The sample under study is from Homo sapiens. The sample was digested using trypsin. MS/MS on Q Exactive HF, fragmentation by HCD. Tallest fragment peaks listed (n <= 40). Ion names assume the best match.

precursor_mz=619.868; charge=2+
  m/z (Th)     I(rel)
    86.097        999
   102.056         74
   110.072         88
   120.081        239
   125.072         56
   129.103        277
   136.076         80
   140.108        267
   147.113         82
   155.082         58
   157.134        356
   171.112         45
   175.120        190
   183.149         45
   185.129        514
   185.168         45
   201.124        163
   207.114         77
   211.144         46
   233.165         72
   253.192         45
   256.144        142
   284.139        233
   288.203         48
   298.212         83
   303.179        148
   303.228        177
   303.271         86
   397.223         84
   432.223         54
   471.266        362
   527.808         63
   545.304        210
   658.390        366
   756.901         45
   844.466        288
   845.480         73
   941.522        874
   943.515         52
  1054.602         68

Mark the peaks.
175.120 y1, 303.179 y2, 432.223 y3, 545.304 y4, 658.390 y5, 844.466 y6, 941.522 y7, 471.266 y7++, 1054.602 y8, 527.808 y8++, 185.129 b2, 298.212 b3, 157.134 a2, 183.149 internal LP-CO, 211.144 internal LP, 256.144 internal PW-CO, 284.139 internal PW, 397.223 internal LPW, 86.097 Imm-L/I, 102.056 Imm-E

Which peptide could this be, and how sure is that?
ALLPWLLEQR
ID confidence: confident

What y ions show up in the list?
y1, y2, y3, y4, y5, y6, y7 and y8.